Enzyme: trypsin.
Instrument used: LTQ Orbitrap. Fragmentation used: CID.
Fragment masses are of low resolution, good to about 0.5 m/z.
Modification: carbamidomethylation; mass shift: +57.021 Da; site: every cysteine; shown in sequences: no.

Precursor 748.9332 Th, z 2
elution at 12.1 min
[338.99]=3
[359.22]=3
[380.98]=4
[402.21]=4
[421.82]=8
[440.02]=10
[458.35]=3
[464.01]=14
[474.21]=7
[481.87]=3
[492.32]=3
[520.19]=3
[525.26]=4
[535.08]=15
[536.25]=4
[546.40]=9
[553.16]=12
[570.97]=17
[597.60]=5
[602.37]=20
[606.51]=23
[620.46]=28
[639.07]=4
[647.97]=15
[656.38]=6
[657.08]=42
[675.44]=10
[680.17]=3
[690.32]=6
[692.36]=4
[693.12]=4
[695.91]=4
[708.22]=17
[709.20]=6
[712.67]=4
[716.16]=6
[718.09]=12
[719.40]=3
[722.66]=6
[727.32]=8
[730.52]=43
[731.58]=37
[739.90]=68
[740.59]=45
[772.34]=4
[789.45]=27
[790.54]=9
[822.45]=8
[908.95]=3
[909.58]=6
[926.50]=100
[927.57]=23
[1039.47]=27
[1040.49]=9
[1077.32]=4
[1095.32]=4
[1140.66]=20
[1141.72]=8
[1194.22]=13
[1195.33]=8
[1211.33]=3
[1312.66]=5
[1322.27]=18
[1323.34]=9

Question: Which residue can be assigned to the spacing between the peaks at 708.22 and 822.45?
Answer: The spacing of 114.23 matches asparagine (N), whose residue mass is 114.04.

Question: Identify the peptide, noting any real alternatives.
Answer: LATATIHNTTAVKR
Confidence: 0.99

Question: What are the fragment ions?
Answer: 338.99: b4-H2O, 402.21: y3, 440.02: b5-H2O, 464.01: y8++, 520.19: y9++, 553.16: b6-H2O, 570.97: y10++ or b6, 606.51: y11++, 647.97: y12-H2O++, 657.08: y12++, 675.44: y6, 690.32: b7-H2O, 692.36: y13++, 708.22: b7, 709.20: b7 iso1, 739.90: parent-H2O++, 772.34: y7-NH3, 789.45: y7, 790.54: y7 iso1, 822.45: b8, 926.50: y8, 927.57: y8 iso1, 1039.47: y9, 1040.49: y9 iso1, 1077.32: b11-H2O, 1095.32: b11, 1140.66: y10, 1141.72: y10 iso1, 1312.66: y12

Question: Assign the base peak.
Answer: That peak, m/z 926.50, is y8: the last 8 residues (HNTTAVKR), charge 1+.

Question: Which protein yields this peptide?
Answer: Large ribosomal subunit protein bL17 (rplQ, B2UL54), residues 65 to 78.